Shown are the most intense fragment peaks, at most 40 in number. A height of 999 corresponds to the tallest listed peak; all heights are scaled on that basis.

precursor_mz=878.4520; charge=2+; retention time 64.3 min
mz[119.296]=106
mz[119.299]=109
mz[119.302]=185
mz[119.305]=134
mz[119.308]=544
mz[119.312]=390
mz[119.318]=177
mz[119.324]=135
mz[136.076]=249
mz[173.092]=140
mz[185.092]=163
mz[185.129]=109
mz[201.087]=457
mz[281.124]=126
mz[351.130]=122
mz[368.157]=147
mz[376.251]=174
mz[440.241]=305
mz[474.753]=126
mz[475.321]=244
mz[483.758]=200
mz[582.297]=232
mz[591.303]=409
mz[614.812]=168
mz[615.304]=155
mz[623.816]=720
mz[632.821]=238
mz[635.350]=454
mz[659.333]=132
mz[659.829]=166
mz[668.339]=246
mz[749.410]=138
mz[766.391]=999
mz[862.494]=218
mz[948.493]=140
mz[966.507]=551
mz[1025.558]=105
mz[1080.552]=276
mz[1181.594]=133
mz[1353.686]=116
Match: [TMTpro]-AVC[Carbamidomethyl]MLSNTTAIAEA
Confidence: high
Molecular formula: C67[13C]7H127N17[15N]2O25S2
Monoisotopic mass: 1754.8867 Da
Precursor error: +1.5 ppm
Share of listed intensity explained: 36%
Bonds covered: 8 of 13
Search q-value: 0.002
Peptide ends: one end was not made by the enzyme
Ions assigned: 766.391 = b4; 966.507 = b6; 201.087 = y2-H2O; 635.350 = b3; 1080.552 = b7; 475.321 = b2; 376.251 = b1; 948.493 = b6-H2O; 1181.594 = b8; 1353.686 = b10

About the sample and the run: This one is from Mus musculus. Recorded for this sample: extract: streptavidin-enriched biotinylated proteins. The proteins were cleaved with trypsin. Dissociation method: HCD.